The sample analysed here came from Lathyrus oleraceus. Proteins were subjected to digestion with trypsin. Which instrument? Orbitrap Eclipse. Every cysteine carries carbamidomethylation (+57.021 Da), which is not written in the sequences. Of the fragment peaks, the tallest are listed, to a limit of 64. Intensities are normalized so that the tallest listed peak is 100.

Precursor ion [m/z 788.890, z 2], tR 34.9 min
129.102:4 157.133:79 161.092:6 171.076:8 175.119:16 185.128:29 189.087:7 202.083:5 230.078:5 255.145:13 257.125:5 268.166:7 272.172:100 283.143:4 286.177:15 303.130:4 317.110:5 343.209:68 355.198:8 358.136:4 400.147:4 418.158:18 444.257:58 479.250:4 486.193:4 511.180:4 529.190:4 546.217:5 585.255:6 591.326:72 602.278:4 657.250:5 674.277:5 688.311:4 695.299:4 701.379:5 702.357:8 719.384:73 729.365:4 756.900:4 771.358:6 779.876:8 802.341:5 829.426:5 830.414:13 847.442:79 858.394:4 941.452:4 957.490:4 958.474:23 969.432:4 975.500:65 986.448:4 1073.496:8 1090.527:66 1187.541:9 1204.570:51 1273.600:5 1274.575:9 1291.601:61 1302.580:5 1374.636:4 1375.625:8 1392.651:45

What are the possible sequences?
AITSNDQQQFTAPR
Probability: 99%

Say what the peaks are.
175.12 (y1) | 272.17 (y2) | 343.21 (y3) | 444.26 (y4) | 591.33 (y5) | 719.38 (y6) | 847.44 (y7) | 975.50 (y8) | 1090.53 (y9) | 1204.57 (y10) | 1291.60 (y11) | 1392.65 (y12) | 185.13 (b2) | 286.18 (b3) | 602.28 (b6) | 858.39 (b8) | 986.45 (b9) | 255.15 (y2-NH3) | 701.38 (y6-H2O) | 702.36 (y6-NH3) | 829.43 (y7-H2O) | 830.41 (y7-NH3) | 957.49 (y8-H2O) | 958.47 (y8-NH3) | 479.25 (y8-H2O^2+) | 1073.50 (y9-NH3) | 1187.54 (y10-NH3) | 1273.60 (y11-H2O) | 1274.58 (y11-NH3) | 1374.64 (y12-H2O) | 1375.63 (y12-NH3) | 688.31 (y12-NH3^2+) | 268.17 (b3-H2O) | 355.20 (b4-H2O) | 585.26 (b6-NH3) | 969.43 (b9-NH3) | 157.13 (a2) | 779.88 (precursor-H2O^2+) | 161.09 (internal TS-CO) | 171.08 (internal TS-H2O) | 189.09 (internal TS) | 202.08 (internal SN) | 230.08 (internal ND) | 257.13 (internal QQ) | 303.13 (internal TSN) | 317.11 (internal SND) | 358.14 (internal NDQ) | 418.16 (internal TSND) | 486.19 (internal NDQQ)

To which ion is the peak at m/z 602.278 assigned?
That peak, m/z 602.278, is b6: the first 6 residues (AITSND), charge 1+.

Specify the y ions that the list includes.
y1, y2, y3, y4, y5, y6, y7, y8, y9, y10, y11 and y12.